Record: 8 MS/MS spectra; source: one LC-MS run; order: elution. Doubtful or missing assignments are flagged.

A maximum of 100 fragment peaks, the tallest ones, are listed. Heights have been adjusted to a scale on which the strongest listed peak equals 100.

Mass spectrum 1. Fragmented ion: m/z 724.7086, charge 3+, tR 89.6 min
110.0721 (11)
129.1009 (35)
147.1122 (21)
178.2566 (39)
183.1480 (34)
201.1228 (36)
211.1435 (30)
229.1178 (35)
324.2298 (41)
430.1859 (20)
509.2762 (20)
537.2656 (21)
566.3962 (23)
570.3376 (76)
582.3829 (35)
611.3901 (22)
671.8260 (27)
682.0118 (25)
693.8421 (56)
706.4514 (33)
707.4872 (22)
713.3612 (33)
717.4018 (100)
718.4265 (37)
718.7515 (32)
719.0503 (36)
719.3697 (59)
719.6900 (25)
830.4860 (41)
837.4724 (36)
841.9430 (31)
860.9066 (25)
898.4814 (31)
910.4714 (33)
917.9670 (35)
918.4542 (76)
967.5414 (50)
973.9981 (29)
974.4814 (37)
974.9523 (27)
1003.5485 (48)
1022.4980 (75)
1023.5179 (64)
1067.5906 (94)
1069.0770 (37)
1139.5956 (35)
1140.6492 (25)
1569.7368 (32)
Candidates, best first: unidentified

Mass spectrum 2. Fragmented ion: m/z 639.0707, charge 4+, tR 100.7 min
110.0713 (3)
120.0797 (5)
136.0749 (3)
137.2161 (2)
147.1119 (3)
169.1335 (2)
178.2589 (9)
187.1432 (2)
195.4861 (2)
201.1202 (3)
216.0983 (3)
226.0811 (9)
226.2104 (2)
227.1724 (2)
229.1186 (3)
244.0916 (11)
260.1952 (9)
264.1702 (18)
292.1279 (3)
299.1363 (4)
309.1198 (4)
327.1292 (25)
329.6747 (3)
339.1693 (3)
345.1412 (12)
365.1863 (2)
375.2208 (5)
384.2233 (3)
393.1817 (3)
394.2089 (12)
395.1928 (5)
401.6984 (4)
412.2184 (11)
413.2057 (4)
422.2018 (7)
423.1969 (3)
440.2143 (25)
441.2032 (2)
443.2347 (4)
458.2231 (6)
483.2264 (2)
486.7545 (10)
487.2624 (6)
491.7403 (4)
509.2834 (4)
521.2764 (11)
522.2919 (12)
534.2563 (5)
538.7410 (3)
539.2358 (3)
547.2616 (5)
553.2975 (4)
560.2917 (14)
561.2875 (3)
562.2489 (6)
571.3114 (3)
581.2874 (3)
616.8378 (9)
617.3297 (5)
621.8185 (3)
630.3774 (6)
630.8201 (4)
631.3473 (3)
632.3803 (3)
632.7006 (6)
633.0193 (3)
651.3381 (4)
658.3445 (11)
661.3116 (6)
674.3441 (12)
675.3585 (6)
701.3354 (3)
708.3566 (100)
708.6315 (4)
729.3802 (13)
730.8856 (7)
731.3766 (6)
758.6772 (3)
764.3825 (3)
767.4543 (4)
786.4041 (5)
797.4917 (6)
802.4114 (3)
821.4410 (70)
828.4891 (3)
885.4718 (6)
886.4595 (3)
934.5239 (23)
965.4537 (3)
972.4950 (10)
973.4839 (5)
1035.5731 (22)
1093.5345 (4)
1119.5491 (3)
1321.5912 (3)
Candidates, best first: {"LKDNHATYQLDLFSGVAHGFAAR plus a sodium ion in place of a proton (+21.982 Da), site not determined": "90%"}
Peaks accounted for: {"560.2917": "y11^2", "729.3802": "y7", "674.3441": "y13^2", "521.2764": "y5", "658.3445": "y6", "486.7545": "y10^2", "972.4950": "y10", "616.8378": "y12^2", "730.8856": "y14^2", "885.4718": "y9", "661.3116": "b11^2", "786.4041": "y15-17^2", "120.0797": "imm. F", "547.2616": "b9^2", "443.2347": "y9^2", "401.6984": "b7^2", "329.6747": "y6^2", "1119.5491": "y11", "965.4537": "b8", "136.0749": "imm. Y", "292.1279": "internal FSG", "701.3354": "b6", "1321.5912": "b11", "538.7410": "b9-17^2", "110.0713": "imm. H", "393.1817": "b7-17^2", "483.2264": "b8^2", "441.2032": "b11^3", "365.1863": "y7^2"}

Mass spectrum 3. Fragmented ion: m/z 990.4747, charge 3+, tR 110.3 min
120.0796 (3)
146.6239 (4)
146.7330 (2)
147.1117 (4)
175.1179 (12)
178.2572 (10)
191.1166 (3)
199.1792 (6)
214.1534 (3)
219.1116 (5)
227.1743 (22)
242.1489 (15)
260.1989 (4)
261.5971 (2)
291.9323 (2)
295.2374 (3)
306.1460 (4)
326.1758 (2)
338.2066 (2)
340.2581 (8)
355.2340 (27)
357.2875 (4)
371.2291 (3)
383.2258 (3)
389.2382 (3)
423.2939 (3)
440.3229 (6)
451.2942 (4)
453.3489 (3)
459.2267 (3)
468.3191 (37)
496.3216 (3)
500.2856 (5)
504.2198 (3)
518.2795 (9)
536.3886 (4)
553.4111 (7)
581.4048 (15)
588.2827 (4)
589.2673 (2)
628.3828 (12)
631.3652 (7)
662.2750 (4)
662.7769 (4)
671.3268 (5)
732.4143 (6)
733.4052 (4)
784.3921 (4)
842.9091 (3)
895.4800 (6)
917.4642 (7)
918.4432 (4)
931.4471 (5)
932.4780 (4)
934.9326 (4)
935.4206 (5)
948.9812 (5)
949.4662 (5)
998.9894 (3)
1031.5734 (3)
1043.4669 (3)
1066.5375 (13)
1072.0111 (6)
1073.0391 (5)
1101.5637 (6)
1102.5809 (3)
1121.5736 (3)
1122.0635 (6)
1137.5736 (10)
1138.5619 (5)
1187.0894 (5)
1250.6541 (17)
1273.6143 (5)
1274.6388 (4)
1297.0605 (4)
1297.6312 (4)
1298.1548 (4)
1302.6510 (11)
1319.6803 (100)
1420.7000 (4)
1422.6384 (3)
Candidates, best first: {"FASAGYMVFVPDILFGDAISSDKPIDR + a calcium ion in place of two protons (+37.947 Da) (site open)": "40%", "other": "60%"}
Peaks accounted for: {"628.3828": "y5", "175.1179": "y1", "917.4642": "y8", "1072.0111": "y19^2", "500.2856": "y4", "1273.6143": "y12", "219.1116": "b2", "1187.0894": "y21^2", "306.1460": "b3", "1420.7000": "y13", "120.0796": "imm. F", "191.1166": "a2", "1121.5736": "y20^2"}

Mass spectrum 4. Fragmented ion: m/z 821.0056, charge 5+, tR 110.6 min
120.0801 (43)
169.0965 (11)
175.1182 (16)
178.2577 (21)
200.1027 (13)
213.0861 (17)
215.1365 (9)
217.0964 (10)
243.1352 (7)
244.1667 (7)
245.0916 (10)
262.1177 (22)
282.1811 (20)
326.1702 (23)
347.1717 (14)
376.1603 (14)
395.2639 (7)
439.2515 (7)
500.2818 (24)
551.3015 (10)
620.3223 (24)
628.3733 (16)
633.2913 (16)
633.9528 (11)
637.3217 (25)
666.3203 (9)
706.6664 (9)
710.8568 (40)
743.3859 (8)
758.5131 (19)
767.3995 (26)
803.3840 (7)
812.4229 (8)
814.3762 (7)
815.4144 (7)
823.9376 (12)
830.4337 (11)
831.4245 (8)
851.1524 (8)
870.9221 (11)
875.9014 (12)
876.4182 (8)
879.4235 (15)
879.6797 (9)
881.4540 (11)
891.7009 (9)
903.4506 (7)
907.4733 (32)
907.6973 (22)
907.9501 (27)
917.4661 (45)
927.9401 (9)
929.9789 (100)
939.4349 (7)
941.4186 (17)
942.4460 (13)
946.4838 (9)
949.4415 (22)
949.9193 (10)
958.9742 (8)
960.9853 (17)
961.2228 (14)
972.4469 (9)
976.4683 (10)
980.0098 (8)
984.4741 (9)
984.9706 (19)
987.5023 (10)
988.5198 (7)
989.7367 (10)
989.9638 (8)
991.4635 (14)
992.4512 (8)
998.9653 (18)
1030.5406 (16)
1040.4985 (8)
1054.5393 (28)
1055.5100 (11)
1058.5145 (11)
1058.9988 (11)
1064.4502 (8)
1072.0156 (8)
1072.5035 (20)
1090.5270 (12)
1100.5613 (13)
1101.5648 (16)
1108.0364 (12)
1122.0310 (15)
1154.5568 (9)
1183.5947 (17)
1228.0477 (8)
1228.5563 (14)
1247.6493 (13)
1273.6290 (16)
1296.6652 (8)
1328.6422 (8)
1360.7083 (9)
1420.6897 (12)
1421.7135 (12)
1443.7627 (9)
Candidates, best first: {"FNNVLLTADKFASAGYM(+15.99)VFVPDILFGDAISSDKPIDR, carrying a calcium ion in place of two protons (+37.947 Da) at an undetermined site": "90%"}
Peaks accounted for: {"929.9789": "y17^2", "917.4661": "y8", "120.0801": "imm. F", "710.8568": "y13^2", "767.3995": "y14^2", "637.3217": "y12^2", "500.2818": "y4", "620.3223": "y17^3", "326.1702": "internal PDI", "949.4415": "b17^2", "262.1177": "b2", "1072.5035": "b19^2", "998.9653": "b18^2", "213.0861": "internal PD", "175.1182": "y1", "1030.5406": "y9", "1273.6290": "y12", "628.3733": "y5", "1122.0310": "b20^2", "1228.5563": "b22^2+i", "376.1603": "b3", "823.9376": "y15^2", "875.9014": "b16^2", "1420.6897": "y13", "881.4540": "y16^2", "830.4337": "y7", "551.3015": "y10^2", "245.0916": "b2-17", "215.1365": "internal LT", "1154.5568": "b10", "989.9638": "b18-18^2", "1228.0477": "b22^2", "812.4229": "y7-18", "815.4144": "y15-17^2", "439.2515": "internal PDIL"}

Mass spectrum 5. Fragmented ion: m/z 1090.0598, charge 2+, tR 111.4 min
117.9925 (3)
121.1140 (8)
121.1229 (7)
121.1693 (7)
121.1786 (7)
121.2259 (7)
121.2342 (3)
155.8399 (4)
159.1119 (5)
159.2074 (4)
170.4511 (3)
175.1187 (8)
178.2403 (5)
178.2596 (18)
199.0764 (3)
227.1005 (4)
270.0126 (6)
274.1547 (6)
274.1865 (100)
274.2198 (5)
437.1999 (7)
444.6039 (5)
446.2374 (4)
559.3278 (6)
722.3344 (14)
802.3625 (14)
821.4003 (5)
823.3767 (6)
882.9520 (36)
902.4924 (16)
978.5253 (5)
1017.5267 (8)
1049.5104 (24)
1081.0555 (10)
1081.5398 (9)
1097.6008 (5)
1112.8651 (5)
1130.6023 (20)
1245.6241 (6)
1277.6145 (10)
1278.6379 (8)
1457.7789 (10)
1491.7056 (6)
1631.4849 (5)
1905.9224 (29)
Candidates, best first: {"SVIDGLDVLDLDETILGDVR + a sodium ion in place of a proton (+21.982 Da) (site open)": "90%"}
Peaks accounted for: {"274.1865": "y2", "1905.9224": "b18", "1049.5104": "b10", "1130.6023": "y10", "902.4924": "y8", "722.3344": "b7", "1277.6145": "b12", "1081.0555": "p-18^2", "1457.7789": "y13", "1081.5398": "p-17^2", "1017.5267": "y9", "175.1187": "y1", "437.1999": "b4", "1245.6241": "y11", "821.4003": "b8", "159.1119": "a2", "446.2374": "y4"}

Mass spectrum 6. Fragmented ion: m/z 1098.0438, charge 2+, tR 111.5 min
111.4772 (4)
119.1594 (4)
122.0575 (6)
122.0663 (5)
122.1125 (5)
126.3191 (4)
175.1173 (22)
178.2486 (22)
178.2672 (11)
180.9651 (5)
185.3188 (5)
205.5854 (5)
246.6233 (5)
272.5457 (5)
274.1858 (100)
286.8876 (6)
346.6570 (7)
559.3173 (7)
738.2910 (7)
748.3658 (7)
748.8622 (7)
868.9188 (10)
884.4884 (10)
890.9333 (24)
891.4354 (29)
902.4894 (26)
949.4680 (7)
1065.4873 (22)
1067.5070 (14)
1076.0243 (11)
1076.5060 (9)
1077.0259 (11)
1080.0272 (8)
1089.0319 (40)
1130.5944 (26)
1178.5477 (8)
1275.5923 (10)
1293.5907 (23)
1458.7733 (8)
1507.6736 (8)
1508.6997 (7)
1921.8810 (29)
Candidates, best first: {"SVIDGLDVLDLDETILGDVR with a calcium ion in place of two protons (+37.947 Da) (unlocalised)": "40%", "other": "60%"}
Peaks accounted for: {"274.1858": "y2", "1089.0319": "p-18^2", "1921.8810": "b18", "902.4894": "y8", "1130.5944": "y10", "1293.5907": "b12", "1065.4873": "b10", "175.1173": "y1", "1275.5923": "b12-18", "884.4884": "y8-18", "1178.5477": "b11", "738.2910": "b7", "559.3173": "y5"}

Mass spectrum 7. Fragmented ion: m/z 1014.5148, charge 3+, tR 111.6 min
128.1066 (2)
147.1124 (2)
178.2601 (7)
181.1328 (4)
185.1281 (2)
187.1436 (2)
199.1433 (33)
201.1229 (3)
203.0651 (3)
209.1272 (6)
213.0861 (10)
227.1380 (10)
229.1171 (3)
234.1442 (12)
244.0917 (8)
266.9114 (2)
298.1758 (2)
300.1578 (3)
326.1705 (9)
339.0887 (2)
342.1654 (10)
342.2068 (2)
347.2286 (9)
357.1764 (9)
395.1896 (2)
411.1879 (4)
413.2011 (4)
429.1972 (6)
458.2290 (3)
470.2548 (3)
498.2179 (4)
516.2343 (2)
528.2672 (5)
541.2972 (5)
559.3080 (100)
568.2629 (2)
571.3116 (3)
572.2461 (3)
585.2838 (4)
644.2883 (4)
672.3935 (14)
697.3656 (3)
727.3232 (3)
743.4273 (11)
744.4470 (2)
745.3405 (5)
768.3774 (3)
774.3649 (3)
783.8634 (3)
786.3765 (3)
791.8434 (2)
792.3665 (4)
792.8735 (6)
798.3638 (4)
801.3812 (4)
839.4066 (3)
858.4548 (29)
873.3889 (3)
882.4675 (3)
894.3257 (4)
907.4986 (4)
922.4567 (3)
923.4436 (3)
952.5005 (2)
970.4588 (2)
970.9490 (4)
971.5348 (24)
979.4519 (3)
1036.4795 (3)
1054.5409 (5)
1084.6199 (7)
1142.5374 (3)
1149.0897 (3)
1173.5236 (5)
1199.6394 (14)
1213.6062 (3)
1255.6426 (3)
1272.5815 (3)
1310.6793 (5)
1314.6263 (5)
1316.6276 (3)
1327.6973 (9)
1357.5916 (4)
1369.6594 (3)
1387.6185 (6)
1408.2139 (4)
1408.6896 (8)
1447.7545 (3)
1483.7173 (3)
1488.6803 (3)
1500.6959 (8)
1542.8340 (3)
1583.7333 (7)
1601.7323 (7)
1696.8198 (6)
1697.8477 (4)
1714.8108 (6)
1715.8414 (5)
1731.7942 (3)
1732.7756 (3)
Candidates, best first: {"(+42.01)-AIDSSQTAGYHVDLTIQDLLDAIPDISK": "75%", "other": "25%"}
Peaks accounted for: {"559.3080": "y5", "199.1433": "a2", "858.4548": "y8", "971.5348": "y9", "1199.6394": "y11", "672.3935": "y6", "234.1442": "y2", "743.4273": "y7", "342.1654": "b3", "227.1380": "b2", "213.0861": "internal PD", "326.1705": "internal IPD", "347.2286": "y3", "1327.6973": "y12", "357.1764": "internal IQD", "1500.6959": "b14", "244.0917": "internal QD", "1583.7333": "b15-18", "1084.6199": "y10", "1601.7323": "b15", "209.1272": "b2-18", "1387.6185": "b13", "429.1972": "b4", "1714.8108": "b16", "792.8735": "b15-17^2", "1696.8198": "b16-18", "1310.6793": "y12-17", "745.3405": "b7", "1173.5236": "b11", "541.2972": "y5-18", "792.3665": "b15-18^2", "498.2179": "b5-18", "970.9490": "b18-17^2", "411.1879": "b4-18", "798.3638": "b8-18", "644.2883": "b6", "1408.2139": "y26^2", "801.3812": "b15^2", "413.2011": "internal PDIS", "1272.5815": "b12", "201.1229": "internal IS", "229.1171": "internal ID", "203.0651": "internal DS", "727.3232": "b7-18", "979.4519": "b18^2", "1149.0897": "y21^2", "873.3889": "b9", "970.4588": "b18-18^2", "516.2343": "b5", "147.1124": "y1", "185.1281": "internal AI"}

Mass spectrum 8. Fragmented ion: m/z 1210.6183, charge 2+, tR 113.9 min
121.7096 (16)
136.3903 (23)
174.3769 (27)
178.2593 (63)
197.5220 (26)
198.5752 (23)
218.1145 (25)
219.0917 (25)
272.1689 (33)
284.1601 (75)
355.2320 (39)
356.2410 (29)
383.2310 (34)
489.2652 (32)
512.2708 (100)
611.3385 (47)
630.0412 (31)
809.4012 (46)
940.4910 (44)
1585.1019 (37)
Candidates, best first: {"(+42.01)-LAGVEVSELIQM(+15.99)DLDLFDVQK": "40%", "other": "60%"}
Peaks accounted for: {"512.2708": "b5", "284.1601": "b3", "611.3385": "b6", "809.4012": "b8-18", "940.4910": "b9", "355.2320": "a4", "383.2310": "b4", "489.2652": "y4"}

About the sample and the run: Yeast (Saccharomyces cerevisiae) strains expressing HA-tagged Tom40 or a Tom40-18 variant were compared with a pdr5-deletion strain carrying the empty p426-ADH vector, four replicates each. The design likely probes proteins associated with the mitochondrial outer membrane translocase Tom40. Experimental condition: organism: Saccharomyces cerevisiae. Peptides were produced with trypsin as the protease. Fragmentation | HCD.